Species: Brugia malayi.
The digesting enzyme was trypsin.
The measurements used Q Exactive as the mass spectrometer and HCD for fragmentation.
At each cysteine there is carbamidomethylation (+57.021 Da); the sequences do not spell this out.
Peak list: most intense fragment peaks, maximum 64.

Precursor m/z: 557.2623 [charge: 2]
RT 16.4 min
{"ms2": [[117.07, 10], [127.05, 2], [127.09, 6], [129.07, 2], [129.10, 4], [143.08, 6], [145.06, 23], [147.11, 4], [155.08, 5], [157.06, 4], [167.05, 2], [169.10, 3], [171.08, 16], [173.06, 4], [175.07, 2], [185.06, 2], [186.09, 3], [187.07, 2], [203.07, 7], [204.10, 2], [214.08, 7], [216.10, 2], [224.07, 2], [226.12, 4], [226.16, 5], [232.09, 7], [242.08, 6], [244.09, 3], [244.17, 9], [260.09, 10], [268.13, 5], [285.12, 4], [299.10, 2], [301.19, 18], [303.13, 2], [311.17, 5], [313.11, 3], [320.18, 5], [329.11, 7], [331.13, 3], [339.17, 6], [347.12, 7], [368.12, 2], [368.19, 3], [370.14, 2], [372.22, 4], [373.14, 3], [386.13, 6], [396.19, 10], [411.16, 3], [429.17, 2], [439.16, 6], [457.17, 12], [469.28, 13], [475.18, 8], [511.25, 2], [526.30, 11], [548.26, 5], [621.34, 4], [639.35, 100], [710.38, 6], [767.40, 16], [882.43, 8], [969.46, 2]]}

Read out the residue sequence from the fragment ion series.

Neutral precursor mass: 1112.510 Da, from m/z 557.2623 at charge 2+.

Reading from the C-terminal end, the y series starts at water plus a proton (19.018):
y1 147.11: +128.09 = K
y2 244.17: +97.06 = P
y3 301.19: +57.02 = G
y4 372.22: +71.03 = A
y5 469.28: +97.06 = P
y6 526.30: +57.02 = G
y7 639.35: +113.05 = P(+15.99)
y8 710.38: +71.03 = A
y9 767.40: +57.02 = G
y10 882.43: +115.03 = D
y11 969.46: +87.03 = S
Remainder from the last y ion to MH+: 144.06 = a gap, perhaps G + S

In the b series, reading runs from the N-terminus and begins at a proton (1.007):
b2 145.06: +144.05 = a gap, perhaps G + S
b3 232.09: +87.03 = S
b4 347.12: +115.03 = D
b(n) 475.18: +128.06 = a gap, perhaps Q, or A + G

These singly charged ions give only part of the sequence: <144.05>SDGAP(+15.99)GPAGPK.

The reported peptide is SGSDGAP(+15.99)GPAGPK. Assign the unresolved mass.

- SG: calculated 144.053, observed 144.05
The whole peptide comes to 1112.510 Da, against 1112.510 measured.

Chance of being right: 0.90
Peaks accounted for:
* 147.11 = y1 +K
* 244.17 = y2 +P
* 301.19 = y3 +G
* 372.22 = y4 +A
* 469.28 = y5 +P
* 526.30 = y6 +G
* 639.35 = y7 +P(+15.99)
* 320.18 = y7++
* 710.38 = y8 +A
* 767.40 = y9 +G
* 882.43 = y10 +D
* 969.46 = y11 +S
* 145.06 = b2 +SG
* 232.09 = b3 +S
* 347.12 = b4 +D
* 475.18 = b6 +GA
* 129.10 = y1-H2O
* 226.16 = y2-H2O
* 127.05 = b2-H2O
* 214.08 = b3-H2O
* 329.11 = b4-H2O
* 386.13 = b5-H2O
* 457.17 = b6-H2O
* 117.07 = a2
* 204.10 = a3
* 548.26 = parent-H2O++
* 127.09 = GP-CO internal
* 129.07 = GA internal
* 143.08 = P(+15.99)G-CO internal
* 155.08 = GP internal
* 169.10 = PA internal
* 171.08 = P(+15.99)G internal
* 173.06 = DG internal
* 175.07 = SD-CO internal
* 185.06 = SD-H2O internal
* 203.07 = SD internal
* 226.12 = GPA internal
* 242.08 = GSD-H2O internal
* 244.09 = DGA internal
* 260.09 = GSD internal
* 268.13 = P(+15.99)GP internal
* 331.13 = SDGA internal
* 339.17 = AP(+15.99)GP internal
* 396.19 = P(+15.99)GPAG internal